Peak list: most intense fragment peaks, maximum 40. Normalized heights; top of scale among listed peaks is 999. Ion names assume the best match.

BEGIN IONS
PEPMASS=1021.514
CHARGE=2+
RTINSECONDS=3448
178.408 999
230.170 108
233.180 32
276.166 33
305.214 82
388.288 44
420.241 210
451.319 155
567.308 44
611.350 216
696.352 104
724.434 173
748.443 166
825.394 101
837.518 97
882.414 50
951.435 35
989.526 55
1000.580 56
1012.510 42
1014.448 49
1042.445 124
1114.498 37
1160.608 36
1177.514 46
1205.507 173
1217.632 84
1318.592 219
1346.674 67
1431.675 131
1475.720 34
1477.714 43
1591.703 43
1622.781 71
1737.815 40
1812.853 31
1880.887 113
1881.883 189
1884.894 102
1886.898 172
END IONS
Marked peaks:
451.319  y1
611.350  y2
724.434  y3
837.518  y4
1000.580  y5
1160.608  y6
1217.632  y7
1346.674  y8
1475.720  y9
1622.781  y10
420.241  b1
567.308  b2
696.352  b3
825.394  b4
882.414  b5
1042.445  b6
1205.507  b7
1318.592  b8
1431.675  b9
1591.703  b10
1014.448  a6
1177.514  a7
1012.510  parent-18(2+)
305.214  tag ion
Candidate: [TMTpro]-DFEEGC[Carbamidomethyl]YLLC[Carbamidomethyl]K[TMTpro] (prob. 0.99)
Mods: a TMTpro tag on the N-terminus, carbamidomethylation on C6, carbamidomethylation on C10 and a TMTpro tag on K11
Chemical formula: C78[13C]14H142N16[15N]4O27S2
Calculated mass: 2041.0146 Da
Cleavages seen: 10 of 10
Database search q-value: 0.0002
Protein: Dihydroxyacetone phosphate acyltransferase (GNPAT, O15228)

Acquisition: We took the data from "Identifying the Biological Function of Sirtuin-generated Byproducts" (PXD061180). Organism: Homo sapiens. Sample details: strain: HCT116; material: cell lysate; extract: soluble fraction after 48-58 °C heat gradient; multiplexed treatments: water control, O-acetyl-ADP-ribose, ADP-ribose, nicotinamide, NAD, AMP (1 mM each). The digesting enzyme was trypsin. Mass spectrometer: Orbitrap Fusion Lumos. Fragmentation method: HCD.